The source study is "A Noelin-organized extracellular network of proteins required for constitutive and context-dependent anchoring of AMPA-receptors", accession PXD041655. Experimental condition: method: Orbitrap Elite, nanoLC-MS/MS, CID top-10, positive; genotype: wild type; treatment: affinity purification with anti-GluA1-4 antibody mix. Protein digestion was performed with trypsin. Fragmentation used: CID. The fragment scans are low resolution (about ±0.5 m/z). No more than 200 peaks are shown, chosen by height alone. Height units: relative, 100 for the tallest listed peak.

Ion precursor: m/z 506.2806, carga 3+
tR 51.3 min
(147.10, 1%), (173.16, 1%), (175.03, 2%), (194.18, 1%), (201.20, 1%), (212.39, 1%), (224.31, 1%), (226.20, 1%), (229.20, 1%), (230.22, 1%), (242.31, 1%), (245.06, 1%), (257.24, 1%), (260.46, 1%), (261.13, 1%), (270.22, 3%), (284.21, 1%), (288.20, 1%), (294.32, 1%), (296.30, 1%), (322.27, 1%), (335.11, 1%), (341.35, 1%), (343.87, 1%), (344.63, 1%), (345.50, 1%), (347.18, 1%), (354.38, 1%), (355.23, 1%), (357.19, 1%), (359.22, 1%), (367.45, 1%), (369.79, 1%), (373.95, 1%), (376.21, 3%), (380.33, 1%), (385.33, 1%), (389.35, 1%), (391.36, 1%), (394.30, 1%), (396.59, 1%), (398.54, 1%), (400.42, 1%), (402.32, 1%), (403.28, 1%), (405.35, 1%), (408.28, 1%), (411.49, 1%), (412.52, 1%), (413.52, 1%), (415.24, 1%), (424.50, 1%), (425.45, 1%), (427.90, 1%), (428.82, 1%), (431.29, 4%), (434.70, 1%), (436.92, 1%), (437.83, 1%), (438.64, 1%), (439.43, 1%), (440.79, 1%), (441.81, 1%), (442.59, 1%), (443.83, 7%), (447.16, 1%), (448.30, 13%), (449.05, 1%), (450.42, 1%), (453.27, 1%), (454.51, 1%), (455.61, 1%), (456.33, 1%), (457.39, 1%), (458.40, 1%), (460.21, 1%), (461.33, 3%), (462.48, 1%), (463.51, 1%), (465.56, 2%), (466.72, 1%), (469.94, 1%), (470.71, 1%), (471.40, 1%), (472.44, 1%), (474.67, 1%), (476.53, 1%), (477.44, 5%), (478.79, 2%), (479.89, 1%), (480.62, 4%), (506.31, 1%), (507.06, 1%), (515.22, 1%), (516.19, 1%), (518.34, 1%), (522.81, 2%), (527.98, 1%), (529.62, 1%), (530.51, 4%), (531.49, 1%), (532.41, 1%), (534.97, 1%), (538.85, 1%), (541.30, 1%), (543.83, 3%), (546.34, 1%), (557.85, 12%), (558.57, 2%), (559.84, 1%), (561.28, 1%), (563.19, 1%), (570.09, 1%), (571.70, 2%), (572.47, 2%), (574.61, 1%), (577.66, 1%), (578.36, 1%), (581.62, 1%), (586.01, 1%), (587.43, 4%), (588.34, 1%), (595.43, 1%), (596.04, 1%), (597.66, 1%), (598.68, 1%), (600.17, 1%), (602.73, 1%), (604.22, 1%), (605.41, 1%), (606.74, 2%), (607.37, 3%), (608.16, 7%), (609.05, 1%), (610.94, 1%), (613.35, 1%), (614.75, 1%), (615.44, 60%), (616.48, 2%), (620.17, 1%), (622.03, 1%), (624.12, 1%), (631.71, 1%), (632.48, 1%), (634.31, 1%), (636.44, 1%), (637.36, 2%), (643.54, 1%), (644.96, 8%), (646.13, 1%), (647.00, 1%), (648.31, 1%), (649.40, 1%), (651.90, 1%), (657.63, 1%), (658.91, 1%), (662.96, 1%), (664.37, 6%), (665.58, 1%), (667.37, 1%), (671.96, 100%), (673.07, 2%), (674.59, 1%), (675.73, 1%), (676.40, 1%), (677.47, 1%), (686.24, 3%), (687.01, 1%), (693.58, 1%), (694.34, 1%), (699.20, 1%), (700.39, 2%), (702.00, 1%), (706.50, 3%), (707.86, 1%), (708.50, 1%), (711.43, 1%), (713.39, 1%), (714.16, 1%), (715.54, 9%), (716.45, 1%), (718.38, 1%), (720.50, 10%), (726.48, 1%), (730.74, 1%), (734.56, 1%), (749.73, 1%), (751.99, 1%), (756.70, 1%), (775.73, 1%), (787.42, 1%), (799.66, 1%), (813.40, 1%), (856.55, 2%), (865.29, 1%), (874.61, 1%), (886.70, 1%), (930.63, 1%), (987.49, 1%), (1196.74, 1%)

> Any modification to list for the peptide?
No modifications to list.

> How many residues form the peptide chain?
Its length is 14 residues.

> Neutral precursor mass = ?
1515.820 Da, from (m/z − 1.00728) × 3.

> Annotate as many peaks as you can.
530.51: y(4)
587.43: y(5)
686.24: y(6)
443.83: y(8)++
557.85: y(10)++
615.44: y(11)++
448.30: y(12)+++
715.54: y(13)++
477.44: y(13)+++
608.16: b(12)++
706.50: y(13)-H2O++
270.22: b(3)-H2O
671.96: y(12)++ or b(13)++
531.49: y(4) 13C
588.34: y(5) 13C

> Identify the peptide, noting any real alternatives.
SSLDDLSIVGQVKR
Estimated probability: 99%

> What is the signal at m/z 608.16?
Assignment for m/z 608.16: b(12)++, i.e. the first 12 residues (SSLDDLSIVGQV), charge 2+.

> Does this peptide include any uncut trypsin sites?
It contains 1, located after K13.

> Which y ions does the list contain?
y4, y5, y6, y8, y10, y11, y12 and y13.

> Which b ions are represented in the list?
b12.